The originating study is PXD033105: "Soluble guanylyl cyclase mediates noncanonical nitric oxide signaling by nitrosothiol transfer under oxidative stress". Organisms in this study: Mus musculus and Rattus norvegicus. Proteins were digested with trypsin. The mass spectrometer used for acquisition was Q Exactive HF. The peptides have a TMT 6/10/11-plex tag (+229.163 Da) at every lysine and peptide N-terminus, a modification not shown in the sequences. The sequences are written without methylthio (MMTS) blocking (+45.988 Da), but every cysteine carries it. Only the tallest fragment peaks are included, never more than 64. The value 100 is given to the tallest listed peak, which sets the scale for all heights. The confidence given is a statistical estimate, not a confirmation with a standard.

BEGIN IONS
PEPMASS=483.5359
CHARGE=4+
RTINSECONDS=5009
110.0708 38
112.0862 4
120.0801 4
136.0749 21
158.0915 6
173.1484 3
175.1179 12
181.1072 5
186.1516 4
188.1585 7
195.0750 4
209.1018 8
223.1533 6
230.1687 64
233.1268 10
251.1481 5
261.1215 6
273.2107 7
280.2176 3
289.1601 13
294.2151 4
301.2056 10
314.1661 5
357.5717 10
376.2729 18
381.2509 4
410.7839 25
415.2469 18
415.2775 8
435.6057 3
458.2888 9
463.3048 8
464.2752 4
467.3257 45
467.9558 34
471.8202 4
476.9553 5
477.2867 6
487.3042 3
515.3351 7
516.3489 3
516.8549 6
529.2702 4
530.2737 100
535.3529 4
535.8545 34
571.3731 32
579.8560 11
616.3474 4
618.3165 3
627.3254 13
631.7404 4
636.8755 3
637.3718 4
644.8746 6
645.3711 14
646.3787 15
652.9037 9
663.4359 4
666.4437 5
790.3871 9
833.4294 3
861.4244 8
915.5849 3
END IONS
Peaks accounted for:
y1 +K	376.2729
y3++ +SK	410.7839
y4++ +L	467.3257
y5++ +H	535.8545
y5+++	357.5717
y6++ +A	571.3731
y6+++	381.2509
y7++ +Y	652.9037
y7+++	435.6057
y8+++ +P	467.9558
b1 +A	301.2056
b2 +N	415.2469
b3 +D	530.2737
b4 +P	627.3254
b5 +Y	790.3871
b6 +A	861.4244
a1	273.2107
a6	833.4294
int. AH-CO	181.1072
int. AH	209.1018
int. HL-CO	223.1533
int. PY-CO	233.1268
int. HL	251.1481
int. PY	261.1215
H immonium	110.0708
Y immonium	136.0749
whole tag	230.1687
First choice: ANDPYAHLSKK
Confidence: 98%
Formula: C79[13C]12H146N19[15N]3O23; Observed mass: 1930.114 Da; Order taken from the database: S9-K10